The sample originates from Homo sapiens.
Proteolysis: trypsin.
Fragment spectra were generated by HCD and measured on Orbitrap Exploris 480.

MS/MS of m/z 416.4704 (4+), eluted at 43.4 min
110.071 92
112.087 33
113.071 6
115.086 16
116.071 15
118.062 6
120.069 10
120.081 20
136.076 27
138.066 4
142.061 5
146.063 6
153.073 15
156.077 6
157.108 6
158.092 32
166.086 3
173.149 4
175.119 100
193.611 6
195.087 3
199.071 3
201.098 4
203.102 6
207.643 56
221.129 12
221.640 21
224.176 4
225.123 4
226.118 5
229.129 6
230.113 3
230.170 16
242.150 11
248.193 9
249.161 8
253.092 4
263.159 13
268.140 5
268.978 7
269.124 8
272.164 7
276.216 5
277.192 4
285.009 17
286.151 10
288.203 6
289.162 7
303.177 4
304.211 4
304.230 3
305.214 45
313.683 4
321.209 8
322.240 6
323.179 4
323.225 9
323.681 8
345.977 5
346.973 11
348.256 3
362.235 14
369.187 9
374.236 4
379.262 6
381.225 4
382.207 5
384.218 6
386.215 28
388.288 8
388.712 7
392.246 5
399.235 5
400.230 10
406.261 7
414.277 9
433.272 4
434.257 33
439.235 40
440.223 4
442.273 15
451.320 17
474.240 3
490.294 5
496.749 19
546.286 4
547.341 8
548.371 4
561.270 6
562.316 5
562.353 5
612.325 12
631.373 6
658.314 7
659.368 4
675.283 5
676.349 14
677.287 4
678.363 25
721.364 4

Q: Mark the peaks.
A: y1 +R = 175.119 | y3 +GG = 289.162 | y4 +P = 386.215 | y4^2 = 193.611 | y7^2 +FSR = 388.712 | y8^2 +T = 439.235 | b1 +[TMTpro]-H = 442.273 | b1^2 = 221.640 | b2^2 +T = 272.164 | y1-H2O = 157.108 | y1-NH3 = 158.092 | y4-NH3 = 369.187 | y6-NH3 = 612.325 | b2-H2O^2 = 263.159 | a1 = 414.277 | imm. H = 110.071 | imm. R-NH3 = 112.087 | imm. F = 120.081 | tag ion = 305.214

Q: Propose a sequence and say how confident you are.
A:
1) [TMTpro]-HTENTFSRPGGR 98%

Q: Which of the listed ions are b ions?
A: b1 and b2.

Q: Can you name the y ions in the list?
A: y1, y3, y4, y7 and y8.

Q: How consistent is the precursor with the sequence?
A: Expected m/z 416.4712; deviation -2.0 ppm.

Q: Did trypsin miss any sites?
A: Zero.